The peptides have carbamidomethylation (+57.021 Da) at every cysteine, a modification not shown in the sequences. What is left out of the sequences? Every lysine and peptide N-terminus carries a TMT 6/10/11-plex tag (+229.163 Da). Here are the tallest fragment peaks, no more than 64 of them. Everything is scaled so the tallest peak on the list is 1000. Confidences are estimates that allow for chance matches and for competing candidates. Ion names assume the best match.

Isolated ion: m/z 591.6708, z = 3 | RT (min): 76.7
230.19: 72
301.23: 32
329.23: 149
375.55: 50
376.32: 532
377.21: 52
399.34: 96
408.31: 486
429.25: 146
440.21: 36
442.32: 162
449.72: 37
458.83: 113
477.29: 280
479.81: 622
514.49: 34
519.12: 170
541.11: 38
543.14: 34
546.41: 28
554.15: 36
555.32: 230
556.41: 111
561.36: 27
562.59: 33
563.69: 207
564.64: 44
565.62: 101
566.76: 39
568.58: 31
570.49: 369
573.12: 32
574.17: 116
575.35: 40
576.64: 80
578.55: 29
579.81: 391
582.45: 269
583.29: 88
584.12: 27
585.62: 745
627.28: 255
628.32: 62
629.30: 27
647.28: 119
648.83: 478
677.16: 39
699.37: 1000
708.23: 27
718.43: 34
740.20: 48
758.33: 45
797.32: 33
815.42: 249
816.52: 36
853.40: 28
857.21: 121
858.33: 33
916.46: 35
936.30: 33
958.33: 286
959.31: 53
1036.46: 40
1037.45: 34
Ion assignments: 699.37 (b12++); 585.62 (precursor-H2O+++); 479.81 (b7++); 376.32 (y1+); 408.31 (y6++); 648.83 (b11++); 958.33 (b7+); 477.29 (y2+); 815.42 (y6+); 563.69 (b9++); 519.12 (b8-H2O++); 429.25 (b6++); 857.21 (b6+); 647.28 (y4+); 458.83 (y7++); 399.34 (y6-H2O++); 959.31 (b7+ M+1); 377.21 (y1+ M+1); 740.20 (b5-H2O+); 758.33 (b5+); 816.52 (y6+ M+1); 916.46 (y7+); 718.43 (y5+); 858.33 (b6+ M+1)
Hits:
* CPAEAVTPAGLTK - almost certain, 99%
Modified residues: only the fixed ones | Elemental formula: C72[13C]8H135N17[15N]2O23S | Calculated mass: 1771.9908 Da | Share of listed intensity explained: 64% | Bonds covered: 7 of 12 | Precursor neutral mass: 1771.991 Da | Order not fixed by the main ion series: C1-A5, G10-L11

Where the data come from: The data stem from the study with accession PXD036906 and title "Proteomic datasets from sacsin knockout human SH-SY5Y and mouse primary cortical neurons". Organism: Mus musculus. Digestion was done with trypsin. MS/MS fragmentation: CID. Fragment masses are of low resolution, good to about 0.5 m/z.